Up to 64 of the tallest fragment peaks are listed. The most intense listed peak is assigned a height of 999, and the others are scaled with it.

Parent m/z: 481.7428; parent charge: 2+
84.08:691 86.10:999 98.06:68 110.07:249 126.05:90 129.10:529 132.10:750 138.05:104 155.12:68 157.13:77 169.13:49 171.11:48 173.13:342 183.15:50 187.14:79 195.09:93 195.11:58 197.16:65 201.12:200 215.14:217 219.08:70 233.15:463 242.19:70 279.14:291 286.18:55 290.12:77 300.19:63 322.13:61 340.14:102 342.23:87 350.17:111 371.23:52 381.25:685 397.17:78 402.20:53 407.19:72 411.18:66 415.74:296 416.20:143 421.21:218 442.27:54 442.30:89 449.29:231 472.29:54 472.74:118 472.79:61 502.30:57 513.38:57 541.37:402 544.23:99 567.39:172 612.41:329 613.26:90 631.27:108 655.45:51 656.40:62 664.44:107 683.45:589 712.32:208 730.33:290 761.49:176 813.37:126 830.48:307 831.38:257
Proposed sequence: AMHGFSVTL
Posterior probability: 99%
Modified residues: none
Molecular formula: C43H67N11O12S
Calculated monoisotopic mass: 961.4691 Da
Precursor mass error: +2.0 ppm
Explained intensity: 37%
Backbone bonds with an ion: 6 of 8
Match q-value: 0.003
Protein's organism: Homo sapiens
Residues whose order the peaks leave open: A1-H3
Marked peaks:
84.08 691 unknown
86.10 999 imm. L/I
98.06 68 unknown
110.07 249 imm. H
126.05 90 unknown
129.10 529 unknown
132.10 750 y(1)
138.05 104 unknown
155.12 68 unknown
157.13 77 unknown
169.13 49 unknown
171.11 48 unknown
173.13 342 unknown
183.15 50 unknown
187.14 79 unknown
195.09 93 unknown
195.11 58 unknown
197.16 65 unknown
201.12 200 unknown
215.14 217 y(2)-H2O
219.08 70 unknown
233.15 463 y(2)
242.19 70 unknown
279.14 291 unknown
286.18 55 unknown
290.12 77 unknown
300.19 63 unknown
322.13 61 b(3)-H2O
340.14 102 b(3)
342.23 87 unknown
350.17 111 unknown
371.23 52 unknown
381.25 685 unknown
397.17 78 b(4)
402.20 53 unknown
407.19 72 b(8)-H2O++
411.18 66 unknown
415.74 296 unknown
416.20 143 b(8)++
421.21 218 unknown
442.27 54 unknown
442.30 89 unknown
449.29 231 unknown
472.29 54 unknown
472.74 118 p-H2O++
472.79 61 unknown
502.30 57 unknown
513.38 57 unknown
541.37 402 unknown
544.23 99 b(5)
567.39 172 unknown
612.41 329 unknown
613.26 90 b(6)-H2O
631.27 108 b(6)
655.45 51 unknown
656.40 62 unknown
664.44 107 unknown
683.45 589 unknown
712.32 208 b(7)-H2O
730.33 290 b(7)
761.49 176 unknown
813.37 126 b(8)-H2O
830.48 307 unknown
831.38 257 b(8)
Probable co-eluting peptide: KLSLVAAM[Oxidation]L, 2+, precursor 481.29. Ions: b(2) = 242.19, y(2) = 279.14, y(3) = 350.17, y(4) = 421.21, b(4) = 442.30, b(5) = 541.37, b(6) = 612.41, b(7) = 683.45, b(8) = 830.48

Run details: Species: Homo sapiens. The sample: run type: fraction series; strain: SK-N-MC expressing HLA-A*02:01; material: cells; health: Ewing sarcoma; treatment: interferon gamma; dose: 100 IU/mL; time: 24 h; extract: HLA class I peptides (bb7.2 immunoprecipitation); fraction: 4. Prep note: protease digestion skipped. Fragment spectra were generated by HCD and measured on Orbitrap Fusion.